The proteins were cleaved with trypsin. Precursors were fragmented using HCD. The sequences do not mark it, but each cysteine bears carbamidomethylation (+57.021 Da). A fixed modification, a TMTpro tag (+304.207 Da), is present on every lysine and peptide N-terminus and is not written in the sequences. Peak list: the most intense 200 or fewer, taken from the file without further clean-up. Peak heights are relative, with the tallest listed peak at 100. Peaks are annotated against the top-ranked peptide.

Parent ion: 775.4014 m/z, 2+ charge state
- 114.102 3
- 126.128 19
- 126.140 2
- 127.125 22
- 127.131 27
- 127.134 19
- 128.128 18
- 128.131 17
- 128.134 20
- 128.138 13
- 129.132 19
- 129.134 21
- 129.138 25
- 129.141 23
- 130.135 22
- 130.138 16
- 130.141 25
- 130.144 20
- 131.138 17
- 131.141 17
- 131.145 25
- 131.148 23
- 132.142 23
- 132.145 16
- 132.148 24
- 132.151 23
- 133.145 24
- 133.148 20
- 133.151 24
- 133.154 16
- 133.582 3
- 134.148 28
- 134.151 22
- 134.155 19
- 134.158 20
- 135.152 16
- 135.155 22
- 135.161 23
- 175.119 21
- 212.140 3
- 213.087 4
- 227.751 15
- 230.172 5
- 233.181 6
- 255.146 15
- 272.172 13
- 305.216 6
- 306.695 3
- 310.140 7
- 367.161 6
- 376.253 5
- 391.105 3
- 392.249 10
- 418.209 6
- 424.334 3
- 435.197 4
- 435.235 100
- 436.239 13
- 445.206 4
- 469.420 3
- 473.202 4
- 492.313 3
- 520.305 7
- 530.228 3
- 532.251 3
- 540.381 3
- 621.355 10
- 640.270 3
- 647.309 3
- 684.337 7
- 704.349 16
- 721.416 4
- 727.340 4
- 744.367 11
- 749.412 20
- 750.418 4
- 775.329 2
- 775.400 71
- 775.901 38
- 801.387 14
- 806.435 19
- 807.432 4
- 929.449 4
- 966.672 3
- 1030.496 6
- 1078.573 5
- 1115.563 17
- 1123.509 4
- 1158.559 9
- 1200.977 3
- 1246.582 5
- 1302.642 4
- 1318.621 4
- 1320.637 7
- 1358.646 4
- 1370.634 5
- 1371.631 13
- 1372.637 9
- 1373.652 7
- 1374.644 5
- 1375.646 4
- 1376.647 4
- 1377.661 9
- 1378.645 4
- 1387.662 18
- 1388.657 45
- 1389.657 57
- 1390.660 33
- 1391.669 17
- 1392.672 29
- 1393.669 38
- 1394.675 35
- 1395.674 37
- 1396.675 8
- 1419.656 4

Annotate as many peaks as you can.
126.128 tag reporter
127.125 tag reporter
127.131 tag reporter
127.134 tag reporter
128.128 tag reporter
128.131 tag reporter
128.134 tag reporter
128.138 tag reporter
129.132 tag reporter
129.134 tag reporter
129.138 tag reporter
129.141 tag reporter
130.135 tag reporter
130.138 tag reporter
130.141 tag reporter
130.144 tag reporter
131.138 tag reporter
131.141 tag reporter
131.145 tag reporter
131.148 tag reporter
132.142 tag reporter
132.145 tag reporter
132.148 tag reporter
132.151 tag reporter
133.145 tag reporter
133.148 tag reporter
133.151 tag reporter
133.154 tag reporter
134.148 tag reporter
134.151 tag reporter
134.155 tag reporter
134.158 tag reporter
135.152 tag reporter
135.155 tag reporter
135.161 tag reporter
175.119 y1
213.087 int(PD)
255.146 y2-NH3
272.172 y2
305.216 cleaved tag
310.140 int(PPD)
367.161 int(GPPD)
392.249 b1
418.209 y3-NH3
435.235 y3
436.239 y3 13C
473.202 int(PPDY)
492.313 a2
520.305 b2
532.251 y4-H2O
621.355 b3
647.309 y5
721.416 a4
727.340 y6-NH3
744.367 y6
749.412 b4
750.418 b4 13C
775.400 p++
775.901 p++ 13C
801.387 y7
806.435 b5
807.432 b5 13C
929.449 y8
1030.496 y9
1115.563 b8
1158.559 y10
1358.646 b10-NH3

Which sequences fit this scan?
1. SQTQGPPDYPR	almost certain, 99%

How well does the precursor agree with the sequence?
The calculated value is m/z 775.4001, and the resulting error is +1.6 ppm.

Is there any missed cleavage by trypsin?
Missed cleavages: none.

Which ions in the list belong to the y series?
y1, y2, y3, y5, y6, y7, y8, y9 and y10.

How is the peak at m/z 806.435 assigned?
At m/z 806.435 the ion is b5, which denotes the first 5 residues (SQTQG), charge 1+.